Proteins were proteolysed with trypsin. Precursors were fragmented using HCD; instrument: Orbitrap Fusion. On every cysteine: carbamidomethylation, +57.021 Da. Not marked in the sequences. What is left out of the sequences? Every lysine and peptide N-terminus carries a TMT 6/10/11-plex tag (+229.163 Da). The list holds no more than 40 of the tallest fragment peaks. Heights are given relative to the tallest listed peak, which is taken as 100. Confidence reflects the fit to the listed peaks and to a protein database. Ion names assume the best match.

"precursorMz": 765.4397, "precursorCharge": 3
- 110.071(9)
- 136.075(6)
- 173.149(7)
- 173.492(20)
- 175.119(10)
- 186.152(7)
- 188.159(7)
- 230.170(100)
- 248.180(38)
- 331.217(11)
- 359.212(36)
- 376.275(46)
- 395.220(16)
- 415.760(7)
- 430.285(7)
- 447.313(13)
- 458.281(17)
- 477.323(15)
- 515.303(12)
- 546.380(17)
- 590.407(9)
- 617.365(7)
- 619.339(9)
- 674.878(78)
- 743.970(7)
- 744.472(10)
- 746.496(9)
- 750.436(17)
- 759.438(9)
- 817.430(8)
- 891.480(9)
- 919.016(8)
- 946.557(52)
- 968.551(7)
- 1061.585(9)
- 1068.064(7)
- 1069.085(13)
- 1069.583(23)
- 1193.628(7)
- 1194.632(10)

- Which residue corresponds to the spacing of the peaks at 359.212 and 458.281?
  Delta = 99.069; match: valine (V) (residue mass 99.068).

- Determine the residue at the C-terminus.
  K, that is, lysine.

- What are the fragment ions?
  {"376.275": "y1 +K", "477.323": "y2 +T", "590.407": "y3 +L", "750.436": "y4 +C", "946.557": "y6 +PV", "1061.585": "y7 +D", "919.016": "y12 2+", "968.551": "y13 2+ +V", "359.212": "b1 +E", "458.281": "b2 +V", "515.303": "b3 +G", "617.365": "b7 2+", "674.878": "b8 2+ +D", "331.217": "a1", "430.285": "a2", "759.438": "prec-H2O 3+", "136.075": "immonium Y", "230.170": "cleaved tag"}

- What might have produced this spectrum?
  EVGPTYKDPVCLTK
ID confidence: confident